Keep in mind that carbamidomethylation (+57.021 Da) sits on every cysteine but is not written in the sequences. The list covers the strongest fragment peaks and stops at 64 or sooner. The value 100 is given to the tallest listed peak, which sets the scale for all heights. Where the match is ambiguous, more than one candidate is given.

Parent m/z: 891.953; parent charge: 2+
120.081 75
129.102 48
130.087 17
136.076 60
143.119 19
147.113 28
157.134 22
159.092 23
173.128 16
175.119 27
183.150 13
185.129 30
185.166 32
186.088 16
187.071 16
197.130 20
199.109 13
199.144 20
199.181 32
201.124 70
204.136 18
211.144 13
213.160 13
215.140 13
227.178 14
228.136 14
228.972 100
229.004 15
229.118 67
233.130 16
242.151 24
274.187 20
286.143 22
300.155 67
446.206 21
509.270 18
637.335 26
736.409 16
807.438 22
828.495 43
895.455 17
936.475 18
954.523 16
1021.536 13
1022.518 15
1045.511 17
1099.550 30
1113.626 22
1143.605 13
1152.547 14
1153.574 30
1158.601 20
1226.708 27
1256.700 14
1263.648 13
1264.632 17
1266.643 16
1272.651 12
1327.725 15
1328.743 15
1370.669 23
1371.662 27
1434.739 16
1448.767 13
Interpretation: DIAIGDVYEAVGAFSAGK
Estimated probability: 99%
Modified residues: none | Molecular formula: C80H123N19O27 | Explained intensity: 43% | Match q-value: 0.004 | Precursor neutral mass: 1781.891 Da | Residues whose order the peaks leave open: D1-I2, G5-V7, G12-A13, F14-A16
Fragment annotation: y1 147.11; y2 204.14; y5 509.27; y7 637.34; y8 736.41; y9 807.44; y10 936.48; y11 1099.55; y14 1370.67; b2 229.12; b3 300.16; y1-H2O 129.10; y1-NH3 130.09; a2 201.12; int AVG 228.14; int AIG 242.15; int IGD 286.14; immonium F 120.08; immonium Y 136.08; y14+i 1371.66

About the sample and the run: Sample details: organism: Metallosphaera javensis and Candidatus Micrarchaeota ARM-1; material: whole cells; treatment: co-culture with symbiont ARM-1. The enzyme used for digestion was trypsin. Mass spectrometer Orbitrap Exploris 480, fragmentation HCD.